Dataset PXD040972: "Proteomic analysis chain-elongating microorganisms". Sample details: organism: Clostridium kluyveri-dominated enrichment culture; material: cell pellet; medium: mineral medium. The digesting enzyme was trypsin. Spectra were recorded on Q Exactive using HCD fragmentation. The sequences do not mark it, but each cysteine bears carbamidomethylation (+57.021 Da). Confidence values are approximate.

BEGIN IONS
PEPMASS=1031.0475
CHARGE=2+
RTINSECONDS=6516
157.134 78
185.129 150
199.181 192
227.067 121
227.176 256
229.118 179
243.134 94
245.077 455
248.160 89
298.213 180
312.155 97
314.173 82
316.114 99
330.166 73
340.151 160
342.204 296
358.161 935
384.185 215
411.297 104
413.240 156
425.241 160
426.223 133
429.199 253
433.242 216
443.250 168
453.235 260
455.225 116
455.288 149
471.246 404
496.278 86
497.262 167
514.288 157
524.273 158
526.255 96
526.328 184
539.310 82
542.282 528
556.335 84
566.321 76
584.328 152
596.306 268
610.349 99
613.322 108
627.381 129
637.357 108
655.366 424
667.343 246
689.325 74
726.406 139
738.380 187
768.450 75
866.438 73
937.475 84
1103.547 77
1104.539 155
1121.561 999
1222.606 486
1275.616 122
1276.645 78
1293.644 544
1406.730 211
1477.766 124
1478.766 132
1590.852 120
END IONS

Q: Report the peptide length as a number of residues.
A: It has 20 residues.

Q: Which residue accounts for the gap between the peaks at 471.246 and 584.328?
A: Difference 113.082, in line with leucine or isoleucine (L/I) (residue mass 113.084).

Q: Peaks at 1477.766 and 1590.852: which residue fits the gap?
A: Taking the difference yields 113.086, in agreement with leucine or isoleucine (L/I), residue mass 113.084.

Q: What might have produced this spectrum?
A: EDLILAIATPSAQAAYNATK
Confidence: almost certain
Other possibilities: nothing close

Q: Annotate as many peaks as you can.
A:
m/z 157.134: int. LA-CO
m/z 185.129: int. LA
m/z 199.181: int. LI-CO
m/z 227.067: b2-H2O
m/z 227.176: int. LI
m/z 229.118: int. DL
m/z 245.077: b2
m/z 248.160: y2
m/z 298.213: int. ILA
m/z 330.166: a3
m/z 340.151: b3-H2O
m/z 342.204: int. DLI
m/z 358.161: b3
m/z 384.185: int. PSAQ
m/z 411.297: int. LILA
m/z 433.242: y4
m/z 443.250: a4
m/z 453.235: b4-H2O
m/z 455.225: int. PSAQA
m/z 455.288: int. DLIL
m/z 471.246: b4
m/z 556.335: a5
m/z 566.321: b5-H2O
m/z 584.328: b5
m/z 596.306: y5
m/z 637.357: b6-H2O
m/z 655.366: b6
m/z 667.343: y6
m/z 738.380: y7
m/z 768.450: b7
m/z 866.438: y8
m/z 937.475: y9
m/z 1103.547: y11-H2O
m/z 1104.539: y11-NH3
m/z 1121.561: y11
m/z 1222.606: y12
m/z 1293.644: y13
m/z 1406.730: y14
m/z 1477.766: y15
m/z 1478.766: y15 iso1
m/z 1590.852: y16

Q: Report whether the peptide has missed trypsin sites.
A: None were missed.

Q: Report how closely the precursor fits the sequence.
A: The error is +0.7 ppm, given a calculated m/z of 1031.0468.